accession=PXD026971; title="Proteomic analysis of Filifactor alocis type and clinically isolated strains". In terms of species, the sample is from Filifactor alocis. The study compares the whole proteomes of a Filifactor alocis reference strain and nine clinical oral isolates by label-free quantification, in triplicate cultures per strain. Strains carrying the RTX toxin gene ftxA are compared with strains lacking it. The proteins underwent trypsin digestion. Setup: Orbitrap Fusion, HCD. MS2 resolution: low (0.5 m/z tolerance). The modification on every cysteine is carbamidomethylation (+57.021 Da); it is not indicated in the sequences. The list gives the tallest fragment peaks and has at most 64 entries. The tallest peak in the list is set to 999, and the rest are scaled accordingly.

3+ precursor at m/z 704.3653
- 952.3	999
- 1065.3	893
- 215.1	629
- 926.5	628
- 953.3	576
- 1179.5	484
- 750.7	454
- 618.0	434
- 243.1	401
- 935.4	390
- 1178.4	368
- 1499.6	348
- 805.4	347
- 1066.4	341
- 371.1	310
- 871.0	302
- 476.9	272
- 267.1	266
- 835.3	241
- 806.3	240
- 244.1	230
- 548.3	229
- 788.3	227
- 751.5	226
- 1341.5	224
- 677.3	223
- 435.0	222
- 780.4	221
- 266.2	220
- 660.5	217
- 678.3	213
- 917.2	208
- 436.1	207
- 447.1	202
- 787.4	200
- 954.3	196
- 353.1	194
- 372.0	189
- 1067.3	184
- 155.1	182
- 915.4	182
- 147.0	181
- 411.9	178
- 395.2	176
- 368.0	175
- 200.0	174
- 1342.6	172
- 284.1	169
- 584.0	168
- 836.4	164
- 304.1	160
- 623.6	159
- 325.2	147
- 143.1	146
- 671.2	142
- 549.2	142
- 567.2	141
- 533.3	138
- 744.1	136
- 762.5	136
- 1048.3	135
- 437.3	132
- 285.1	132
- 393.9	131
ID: LEQAGIGTYILFQETYHK, probability 0.99
Modifications: none | Error: +0.3 ppm | Backbone bonds with an ion: 14 of 17 | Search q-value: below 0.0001 | Source protein: Iron-only hydrogenase maturation rSAM protein HydG (hydG, D6GSQ0) | Protein positions: 190-207 | Measured neutral mass: 2110.074 Da | Order taken from the database: L1-E2, G5-I6, G7-T8
Fragment assignments: 147.0 (y1), 215.1 (a2), 243.1 (b2), 267.1 (y2-17), 284.1 (y2), 353.1 (b3-18), 371.1 (b3), 447.1 (y3), 476.9 (y7^2+), 533.3 (y8^2+), 548.3 (y4), 671.2 (y10^2+), 677.3 (y5), 750.7 (y12^2+), 788.3 (y6-17), 805.4 (y6), 835.3 (y14^2+), 871.0 (y15^2+), 915.4 (b9-18), 935.4 (y16^2+), 952.3 (y7), 953.3 (y7 isotope), 1048.3 (y8-17), 1065.3 (y8), 1066.4 (y8 isotope), 1178.4 (y9), 1341.5 (y10), 1342.6 (y10 isotope), 1499.6 (y12)